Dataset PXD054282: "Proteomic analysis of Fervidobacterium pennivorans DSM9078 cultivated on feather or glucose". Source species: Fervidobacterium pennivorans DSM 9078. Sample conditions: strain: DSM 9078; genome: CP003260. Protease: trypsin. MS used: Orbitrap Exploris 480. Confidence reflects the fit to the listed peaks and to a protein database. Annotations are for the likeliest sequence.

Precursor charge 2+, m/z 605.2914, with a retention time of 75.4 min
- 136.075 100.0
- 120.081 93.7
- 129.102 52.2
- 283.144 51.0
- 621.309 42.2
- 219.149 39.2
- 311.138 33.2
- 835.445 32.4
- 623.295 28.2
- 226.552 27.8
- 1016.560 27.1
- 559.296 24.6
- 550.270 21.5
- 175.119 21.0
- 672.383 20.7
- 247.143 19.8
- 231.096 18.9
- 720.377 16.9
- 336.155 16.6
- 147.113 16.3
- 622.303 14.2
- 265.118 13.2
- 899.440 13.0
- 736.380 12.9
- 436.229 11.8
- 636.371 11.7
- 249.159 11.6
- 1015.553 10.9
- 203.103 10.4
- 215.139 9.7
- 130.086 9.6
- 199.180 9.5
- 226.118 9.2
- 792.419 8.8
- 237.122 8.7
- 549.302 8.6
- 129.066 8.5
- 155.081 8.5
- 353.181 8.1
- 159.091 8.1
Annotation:
120.081: F immonium
136.075: Y immonium
175.119: y1
283.144: a2
311.138: b2
559.296: y5-64
623.295: y5
672.383: y6-64
736.380: y6
835.445: y7-64
899.440: y7
Putative IDs:
1. YFYIGPM[+15.9949]FR (99%)
Elemental formula: C60H80N12O13S; Monoisotopic mass: 1208.5689 Da; Precursor mass error: -0.5 ppm; Intensity explained: 47%; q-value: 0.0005; Protein: Histidine--tRNA ligase (hisS, H9UEH2); Taxon: Fervidobacterium pennivorans; Residues whose order the peaks leave open: Y1-F2, G5-F8